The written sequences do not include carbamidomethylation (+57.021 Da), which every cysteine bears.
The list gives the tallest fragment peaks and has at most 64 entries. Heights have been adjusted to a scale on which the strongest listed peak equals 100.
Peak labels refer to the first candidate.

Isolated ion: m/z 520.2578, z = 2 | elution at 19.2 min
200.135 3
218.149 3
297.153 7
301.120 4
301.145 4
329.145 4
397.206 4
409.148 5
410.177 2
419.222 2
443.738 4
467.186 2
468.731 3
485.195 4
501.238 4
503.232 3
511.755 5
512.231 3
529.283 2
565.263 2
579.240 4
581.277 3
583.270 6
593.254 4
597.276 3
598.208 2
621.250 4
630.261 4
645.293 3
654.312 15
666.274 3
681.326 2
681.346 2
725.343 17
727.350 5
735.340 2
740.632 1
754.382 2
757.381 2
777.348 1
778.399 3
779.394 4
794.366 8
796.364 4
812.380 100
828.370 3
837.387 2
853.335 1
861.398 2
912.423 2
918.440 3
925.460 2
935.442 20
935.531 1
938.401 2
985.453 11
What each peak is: 397.21 [y3 +SYK] | 512.23 [y4 +D] | 583.27 [y5 +A] | 654.31 [y6 +A] | 725.34 [y7 +A] | 812.38 [y8 +S] | 925.46 [y9 +L] | 565.26 [y5-H2O] | 794.37 [y8-H2O] | 297.15 [b3-H2O] | 329.15 [int. AAAD]
Putative peptide: NLSAAADSYK
Certainty: high, 99%
PTMs: none | Molecular formula: C44H70N12O17 | Intensity explained: 52% | Cleavages seen: 7 of 9 | Protein: Tetratricopeptide repeat-containing protein (SAMN05444388_105333, A0A1M5PDG3) | Location: 83-92 | Organism: Flavobacterium johnsoniae | Measured neutral mass: 1038.501 Da | Order not shown by the fragments: S8-K10

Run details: Sampled organism(s): Flavobacterium johnsoniae. Proteolytic enzyme: trypsin. For these measurements the instrument was timsTOF Pro.